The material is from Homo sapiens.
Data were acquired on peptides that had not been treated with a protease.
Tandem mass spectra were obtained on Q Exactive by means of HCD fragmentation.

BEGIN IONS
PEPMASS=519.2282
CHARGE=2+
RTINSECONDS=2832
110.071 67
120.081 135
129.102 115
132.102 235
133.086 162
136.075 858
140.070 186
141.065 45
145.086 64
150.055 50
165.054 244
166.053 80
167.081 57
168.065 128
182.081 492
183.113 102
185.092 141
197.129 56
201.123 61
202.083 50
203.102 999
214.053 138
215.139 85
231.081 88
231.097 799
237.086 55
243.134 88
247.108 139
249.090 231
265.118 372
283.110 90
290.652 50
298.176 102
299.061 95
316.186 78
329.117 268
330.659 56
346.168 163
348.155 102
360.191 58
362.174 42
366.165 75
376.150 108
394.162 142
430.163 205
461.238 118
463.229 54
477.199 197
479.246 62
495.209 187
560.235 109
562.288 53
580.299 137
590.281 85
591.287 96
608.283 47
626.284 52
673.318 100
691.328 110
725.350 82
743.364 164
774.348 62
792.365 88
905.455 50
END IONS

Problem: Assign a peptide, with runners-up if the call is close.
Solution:
- TEYTITM(+15.99)Y	0.99

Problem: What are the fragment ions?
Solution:
- 182.081: y1
- 329.117: y2
- 430.163: y3
- 231.097: b2
- 394.162: b3
- 495.209: b4
- 265.118: y2-64
- 479.246: y4-64
- 580.299: y5-64
- 626.284: y5-18
- 743.364: y6-64
- 376.150: b3-18
- 477.199: b4-18
- 590.281: b5-18
- 691.328: b6-18
- 203.102: a2
- 366.165: a3
- 197.129: int. TI-18
- 215.139: int. TI
- 231.081: int. TM(+15.99)-18
- 249.090: int. TM(+15.99)
- 298.176: int. TIT-18
- 316.186: int. TIT
- 362.174: int. ITM(+15.99)
- 136.075: Y immonium

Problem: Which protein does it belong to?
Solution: Serine/threonine-protein kinase/endoribonuclease IRE1 (ERN1, O75460), residues 159 to 166.